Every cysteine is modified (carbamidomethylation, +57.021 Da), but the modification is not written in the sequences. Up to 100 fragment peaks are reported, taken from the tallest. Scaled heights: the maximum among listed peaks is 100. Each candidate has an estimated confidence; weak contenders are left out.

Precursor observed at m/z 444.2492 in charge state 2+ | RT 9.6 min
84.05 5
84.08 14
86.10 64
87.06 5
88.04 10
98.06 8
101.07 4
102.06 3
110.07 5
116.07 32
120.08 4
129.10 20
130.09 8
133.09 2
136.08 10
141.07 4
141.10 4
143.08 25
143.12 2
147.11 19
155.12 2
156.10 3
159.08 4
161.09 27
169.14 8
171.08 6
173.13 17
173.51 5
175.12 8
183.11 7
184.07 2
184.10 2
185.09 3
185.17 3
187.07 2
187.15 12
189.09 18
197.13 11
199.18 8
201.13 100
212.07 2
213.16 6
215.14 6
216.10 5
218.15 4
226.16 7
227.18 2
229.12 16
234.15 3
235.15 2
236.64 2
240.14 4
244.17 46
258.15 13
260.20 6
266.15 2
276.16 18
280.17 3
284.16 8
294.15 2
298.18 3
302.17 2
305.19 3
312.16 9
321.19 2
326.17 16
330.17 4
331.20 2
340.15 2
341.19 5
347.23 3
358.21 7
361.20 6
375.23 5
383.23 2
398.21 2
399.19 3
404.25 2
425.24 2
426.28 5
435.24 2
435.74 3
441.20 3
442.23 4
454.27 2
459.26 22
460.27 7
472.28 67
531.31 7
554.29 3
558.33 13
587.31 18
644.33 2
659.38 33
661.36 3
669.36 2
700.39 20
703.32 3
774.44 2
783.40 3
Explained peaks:
| m/z | ion |
|---|---|
| 147.11 | y1 +K |
| 244.17 | y2 +P |
| 358.21 | y3 +N |
| 459.26 | y4 +T |
| 558.33 | y5 +V |
| 659.38 | y6 +T |
| 229.12 | b2 +DL |
| 330.17 | b3 +T |
| 644.33 | b6 +VTN |
| 129.10 | y1-18 |
| 130.09 | y1-17 |
| 226.16 | y2-18 |
| 341.19 | y3-17 |
| 442.23 | y4-17 |
| 321.19 | y6-18^2 |
| 312.16 | b3-18 |
| 88.04 | a1 |
| 201.13 | a2 |
| 302.17 | a3 |
| 435.24 | precursor-18^2 |
| 435.74 | precursor-17^2 |
| 84.08 | imm(K-17) |
| 86.10 | imm(L/I) |
| 87.06 | imm(N) |
Top hit: DLTVTNPK (confidence 0.99)
Modified residues: none
Backbone bonds with an ion: 6 of 7
Source protein: Enolase 1 (ENO1, P00924)
Location: 322-329
Protein's organism: Saccharomyces cerevisiae
Cleavage: one end was not made by the enzyme

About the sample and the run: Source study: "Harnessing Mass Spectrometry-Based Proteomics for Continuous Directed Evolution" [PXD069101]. The sample was sourced from Saccharomyces cerevisiae. Experimental condition: method: nano C18 LC, Orbitrap Fusion DDA, label-free. The proteins had been digested by trypsin. Fragmentation technique: HCD.